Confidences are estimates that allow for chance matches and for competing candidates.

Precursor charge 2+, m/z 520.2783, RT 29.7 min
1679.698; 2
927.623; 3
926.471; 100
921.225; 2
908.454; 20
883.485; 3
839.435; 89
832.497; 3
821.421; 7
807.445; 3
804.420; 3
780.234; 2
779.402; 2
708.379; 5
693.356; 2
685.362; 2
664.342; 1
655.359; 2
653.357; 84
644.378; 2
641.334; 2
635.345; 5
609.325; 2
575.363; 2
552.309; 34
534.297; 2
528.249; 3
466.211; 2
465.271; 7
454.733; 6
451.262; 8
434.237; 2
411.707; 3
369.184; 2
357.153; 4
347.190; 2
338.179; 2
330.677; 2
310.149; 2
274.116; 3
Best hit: ISWTTLYR (high, 99%)
Modified residues: none; Formula: C49H74N12O13; Explained intensity: 85%; Bond coverage: 6 of 7; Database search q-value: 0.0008; Protein: Large ribosomal subunit protein eL24-related N-terminal domain-containing protein (PDIGIT_LOCUS1455, A0A9W4U4V2); Organism: Periconia digitata
Fragment annotation: 338.179: y2, 451.262: y3, 552.309: y4, 653.357: y5, 839.435: y6, 926.471: y7, 434.237: y3-NH3, 534.297: y4-H2O, 635.345: y5-H2O, 821.421: y6-H2O, 411.707: y6-NH3²⁺, 908.454: y7-H2O, 454.733: y7-H2O²⁺, 274.116: internal-SW

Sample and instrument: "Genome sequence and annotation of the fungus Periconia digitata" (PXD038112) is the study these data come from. The sample analysed here came from Periconia digitata. Sample conditions: strain: Y3 (CNCM I-4278); material: mycelium. Protein cleavage by trypsin. Mass spectrometer used: timsTOF Pro.